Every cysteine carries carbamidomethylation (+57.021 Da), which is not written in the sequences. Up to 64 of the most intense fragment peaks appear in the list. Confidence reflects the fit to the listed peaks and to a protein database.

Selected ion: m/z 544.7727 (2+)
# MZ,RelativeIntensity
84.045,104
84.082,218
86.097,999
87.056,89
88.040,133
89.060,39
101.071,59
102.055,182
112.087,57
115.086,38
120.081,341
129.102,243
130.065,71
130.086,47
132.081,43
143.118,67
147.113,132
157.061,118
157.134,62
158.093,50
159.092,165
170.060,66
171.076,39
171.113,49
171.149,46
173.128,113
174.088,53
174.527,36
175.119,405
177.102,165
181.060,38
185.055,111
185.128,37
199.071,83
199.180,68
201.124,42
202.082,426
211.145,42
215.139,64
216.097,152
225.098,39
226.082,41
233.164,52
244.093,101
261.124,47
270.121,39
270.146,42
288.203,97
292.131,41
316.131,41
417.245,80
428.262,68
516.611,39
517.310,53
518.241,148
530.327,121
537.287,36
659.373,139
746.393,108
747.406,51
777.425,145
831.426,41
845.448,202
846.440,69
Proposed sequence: NEWEILER (95%)
PTMs: none
Theoretical neutral mass: 1087.5298 Da
Mass error: +0.9 ppm
Intensity explained: 40%
Bonds covered: 5 of 7
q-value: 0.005
Protein match: Acrosomal protein KIAA1210 (Kiaa1210, E9Q0C6)
Location: 291-298
Taxon: Mus musculus
Observed mass: 1087.531 Da
Order not fixed by the main ion series: N1-E2, L6-E7
Annotated peaks:
86.097 imm. L/I
175.119 y(1)
845.448 y(6)
102.055 imm. E
159.092 imm. W
216.097 a(2)
659.373 y(5)
530.327 y(4)
84.045 imm. E-H2O
244.093 b(2)
87.056 a(1)
417.245 y(3)
112.087 imm. R-NH3
158.093 y(1)-NH3
226.082 b(2)-H2O

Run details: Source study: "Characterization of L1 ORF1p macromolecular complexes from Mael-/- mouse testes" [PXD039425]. The origin of the sample is Mus musculus. The study characterises proteins bound to LINE-1 ORF1p in testes of piRNA-deficient Maelstrom null mice, where ORF1p forms cytoplasmic aggregates in spermatocytes. Anti-ORF1p co-immunoprecipitations were compared with beads-only and IgG isotype controls in two independent experiments. The design also includes higher-stringency washes (300 mM KCl) and RNase treatment of extracts before immunoprecipitation. Experimental condition: strain: C57BL/6; material: testis extract; genotype: Mael knockout; time: 3 months of age; treatment: anti-ORF1p immunoprecipitation; rnase treatment: RNase A, T1 and I. Enzyme used for proteolysis: trypsin. Which instrument and fragmentation? Q Exactive and HCD.